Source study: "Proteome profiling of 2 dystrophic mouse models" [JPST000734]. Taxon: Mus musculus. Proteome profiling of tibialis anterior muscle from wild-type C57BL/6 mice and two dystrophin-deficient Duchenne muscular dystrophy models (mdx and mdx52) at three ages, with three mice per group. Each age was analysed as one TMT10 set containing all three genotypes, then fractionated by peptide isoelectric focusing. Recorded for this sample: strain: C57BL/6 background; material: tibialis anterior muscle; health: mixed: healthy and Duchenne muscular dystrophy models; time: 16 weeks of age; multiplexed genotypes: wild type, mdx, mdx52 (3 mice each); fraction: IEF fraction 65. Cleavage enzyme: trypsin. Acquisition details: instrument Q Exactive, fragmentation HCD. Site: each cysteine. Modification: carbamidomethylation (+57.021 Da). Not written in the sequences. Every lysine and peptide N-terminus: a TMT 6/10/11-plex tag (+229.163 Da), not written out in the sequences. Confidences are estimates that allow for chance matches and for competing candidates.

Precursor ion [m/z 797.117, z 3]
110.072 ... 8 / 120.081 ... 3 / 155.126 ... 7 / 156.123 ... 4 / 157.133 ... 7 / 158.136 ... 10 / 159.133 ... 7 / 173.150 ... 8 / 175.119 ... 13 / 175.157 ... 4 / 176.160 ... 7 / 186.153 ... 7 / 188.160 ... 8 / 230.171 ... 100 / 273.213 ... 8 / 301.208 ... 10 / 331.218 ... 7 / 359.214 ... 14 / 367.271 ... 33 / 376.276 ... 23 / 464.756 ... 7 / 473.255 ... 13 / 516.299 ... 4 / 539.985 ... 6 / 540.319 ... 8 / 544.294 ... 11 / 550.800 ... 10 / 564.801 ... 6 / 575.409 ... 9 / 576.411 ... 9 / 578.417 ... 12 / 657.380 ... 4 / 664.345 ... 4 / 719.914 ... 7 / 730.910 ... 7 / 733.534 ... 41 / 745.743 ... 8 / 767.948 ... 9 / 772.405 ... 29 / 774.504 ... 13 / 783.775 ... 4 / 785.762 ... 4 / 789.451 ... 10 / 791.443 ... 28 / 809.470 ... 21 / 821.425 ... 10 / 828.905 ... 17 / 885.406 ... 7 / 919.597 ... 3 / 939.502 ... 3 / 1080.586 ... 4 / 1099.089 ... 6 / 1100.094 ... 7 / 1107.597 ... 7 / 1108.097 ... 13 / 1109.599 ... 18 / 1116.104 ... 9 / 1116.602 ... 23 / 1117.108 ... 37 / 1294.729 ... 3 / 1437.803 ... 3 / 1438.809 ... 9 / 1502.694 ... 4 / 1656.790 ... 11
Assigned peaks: 230.17 = tag ion; 331.22 = a1; 359.21 = b1; 367.27 = y2++; 376.28 = y1; 464.76 = b6++; 473.26 = b2; 516.30 = a3; 544.29 = b3; 564.80 = b8++; 657.38 = b4; 664.35 = b10++; 733.53 = y2; 772.41 = b5; 791.44 = p-NH3+++; 809.47 = y10++; 828.91 = b13++; 919.60 = y4; 1656.79 = b13
Shortlist:
* ENAIDRAEQAE[Methyl]ADKK, probability 45%
* ENALDRAEQAE[Methyl]ADKK, probability 45%
The sequence fits with Ile and with Leu.
Precursor neutral mass: 2388.329 Da